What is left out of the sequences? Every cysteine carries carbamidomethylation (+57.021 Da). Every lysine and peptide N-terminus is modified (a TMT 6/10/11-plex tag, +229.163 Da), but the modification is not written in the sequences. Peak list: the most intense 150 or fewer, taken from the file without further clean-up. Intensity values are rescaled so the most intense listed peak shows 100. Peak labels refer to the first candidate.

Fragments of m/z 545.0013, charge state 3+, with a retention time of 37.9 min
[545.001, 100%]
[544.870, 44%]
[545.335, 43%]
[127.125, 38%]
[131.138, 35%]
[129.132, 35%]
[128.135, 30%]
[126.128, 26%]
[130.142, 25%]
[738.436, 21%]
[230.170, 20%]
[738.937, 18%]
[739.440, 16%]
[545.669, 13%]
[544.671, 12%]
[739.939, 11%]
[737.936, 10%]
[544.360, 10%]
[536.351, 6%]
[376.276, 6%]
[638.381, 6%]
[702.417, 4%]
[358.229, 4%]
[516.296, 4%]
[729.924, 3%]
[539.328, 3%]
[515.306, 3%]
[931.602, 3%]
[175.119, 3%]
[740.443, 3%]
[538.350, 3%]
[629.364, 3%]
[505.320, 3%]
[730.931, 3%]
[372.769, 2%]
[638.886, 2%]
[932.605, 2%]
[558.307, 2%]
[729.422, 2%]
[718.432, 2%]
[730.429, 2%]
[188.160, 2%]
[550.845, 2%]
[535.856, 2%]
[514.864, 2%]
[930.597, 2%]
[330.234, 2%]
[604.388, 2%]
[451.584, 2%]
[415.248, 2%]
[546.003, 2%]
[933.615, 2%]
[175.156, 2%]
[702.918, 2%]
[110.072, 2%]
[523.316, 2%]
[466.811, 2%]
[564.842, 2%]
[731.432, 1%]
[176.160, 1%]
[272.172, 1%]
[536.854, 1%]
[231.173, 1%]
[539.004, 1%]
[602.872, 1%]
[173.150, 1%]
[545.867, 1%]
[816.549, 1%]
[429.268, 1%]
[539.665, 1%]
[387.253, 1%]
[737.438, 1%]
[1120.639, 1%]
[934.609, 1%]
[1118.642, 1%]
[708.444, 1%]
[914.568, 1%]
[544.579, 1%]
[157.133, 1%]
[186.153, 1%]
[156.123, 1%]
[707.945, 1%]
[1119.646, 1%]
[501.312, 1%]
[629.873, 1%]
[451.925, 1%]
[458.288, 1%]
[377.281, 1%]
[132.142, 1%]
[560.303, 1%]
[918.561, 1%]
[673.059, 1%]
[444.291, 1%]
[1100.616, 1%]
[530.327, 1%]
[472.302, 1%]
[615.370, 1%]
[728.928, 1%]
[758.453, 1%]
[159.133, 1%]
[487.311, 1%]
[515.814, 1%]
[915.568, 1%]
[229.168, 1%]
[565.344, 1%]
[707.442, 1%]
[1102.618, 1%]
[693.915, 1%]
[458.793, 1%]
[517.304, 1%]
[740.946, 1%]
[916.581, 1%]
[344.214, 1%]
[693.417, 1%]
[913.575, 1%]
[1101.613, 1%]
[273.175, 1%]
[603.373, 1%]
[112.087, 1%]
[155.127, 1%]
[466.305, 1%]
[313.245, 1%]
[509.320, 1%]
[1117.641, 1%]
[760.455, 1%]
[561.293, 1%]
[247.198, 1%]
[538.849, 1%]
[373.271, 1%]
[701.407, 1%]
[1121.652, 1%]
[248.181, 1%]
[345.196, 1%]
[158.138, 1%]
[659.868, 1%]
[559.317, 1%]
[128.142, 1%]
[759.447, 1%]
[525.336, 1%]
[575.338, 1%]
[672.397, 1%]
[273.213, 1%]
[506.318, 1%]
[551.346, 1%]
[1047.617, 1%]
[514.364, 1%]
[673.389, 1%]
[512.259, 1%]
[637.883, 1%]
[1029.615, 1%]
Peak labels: y1+ +K = 376.28, y2+ +E = 505.32, y3+ +V = 604.39, y4+ +N = 718.43, y5++ +K = 538.35, y6++ +E = 602.87, y7++ +A = 638.38, b1+ +Q = 358.23, b2+ +A = 429.27, b3+ +E = 558.31, b4++ +K = 458.29, b5+ +N = 1029.62, b5++ = 515.31, b6++ +V = 564.84, b7++ +E = 629.36, y2-H2O+ = 487.31, y4-NH3+ = 701.41, a1+ = 330.23, parent-H2O+++ = 539.00, parent-NH3+++ = 539.33, parent+++ = 545.00, tag ion = 230.17, reporter = 126.13, reporter = 127.13, reporter = 128.14, reporter = 128.14, reporter = 129.13, reporter = 130.14, reporter = 131.14, reporter iso1 = 132.14, tag ion iso1 = 231.17, y1+ iso1 = 377.28, b4++ iso1 = 458.79, y5++ iso1 = 538.85, parent-NH3+++ iso1 = 539.67, parent+++ iso1 = 545.34, parent+++ iso2 = 545.67, parent+++ iso3 = 546.00, b6++ iso1 = 565.34, y6++ iso1 = 603.37, y7++ iso1 = 638.89
Best match: QAEKNVEK - firm, 99%
Mods: only the fixed ones
Formula: C63[13C]12H128N15[15N]3O21
Monoisotopic mass: 1631.9815 Da
Precursor error: +0.3 ppm
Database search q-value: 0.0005
Precursor neutral mass: 1631.982 Da
Stretches of unproven order: none

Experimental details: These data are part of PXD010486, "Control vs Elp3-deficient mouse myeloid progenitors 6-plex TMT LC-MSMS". The sample material stems from Mus musculus. The sample: material: bone marrow myeloid progenitor cells (Lineage- Sca1- Kit+); genotypes mixed: control (Elp3 floxed) and Elp3-deficient (Elp3 floxed vav-iCre), 3 each. Proteins were proteolysed with trypsin. Mass spectrometer: Q Exactive.